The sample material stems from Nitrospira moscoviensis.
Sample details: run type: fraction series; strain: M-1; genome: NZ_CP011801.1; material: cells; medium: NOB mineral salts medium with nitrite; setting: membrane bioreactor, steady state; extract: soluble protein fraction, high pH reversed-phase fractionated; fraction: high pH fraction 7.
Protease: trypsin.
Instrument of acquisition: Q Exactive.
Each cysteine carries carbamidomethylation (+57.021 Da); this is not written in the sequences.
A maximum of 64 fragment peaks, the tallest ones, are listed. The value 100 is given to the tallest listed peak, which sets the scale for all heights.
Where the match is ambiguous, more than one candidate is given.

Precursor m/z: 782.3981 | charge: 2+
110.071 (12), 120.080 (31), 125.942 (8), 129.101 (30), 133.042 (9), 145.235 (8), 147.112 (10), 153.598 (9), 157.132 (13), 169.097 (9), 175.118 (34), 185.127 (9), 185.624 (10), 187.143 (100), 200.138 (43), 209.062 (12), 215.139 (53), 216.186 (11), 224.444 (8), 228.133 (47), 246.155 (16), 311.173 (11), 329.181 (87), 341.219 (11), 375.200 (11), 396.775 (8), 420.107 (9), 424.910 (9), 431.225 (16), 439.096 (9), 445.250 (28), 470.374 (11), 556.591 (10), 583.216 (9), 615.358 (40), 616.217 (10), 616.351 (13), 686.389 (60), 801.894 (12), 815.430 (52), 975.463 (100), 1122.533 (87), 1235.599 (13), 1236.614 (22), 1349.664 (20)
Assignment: TLNLFCEAGLAQAR
P(correct): 99%
PTMs: only the fixed ones; Theoretical neutral mass: 1562.7875 Da; Precursor mass error: -3.7 ppm; Share of listed intensity explained: 77%; Cleavages seen: 10 of 13; Source protein: Ferric uptake regulation protein (fur, A0A0K2G8T7); Position in protein: 63-76; Measured neutral mass: 1562.782 Da
Fragment ions:
187.143  a2
975.463  y9
1122.533  y10
329.181  b3
686.389  y7
215.139  b2
815.430  y8
228.133  internal-LN
200.138  internal-LN-CO
615.358  y6
175.118  y1
120.080  imm(F)
445.250  y4
1349.664  y12
246.155  y2
157.132  internal-LA-CO
1235.599  y11
341.219  internal-LNL
311.173  b3-H2O
375.200  internal-NLF
185.127  internal-LA
133.042  imm(C(cam))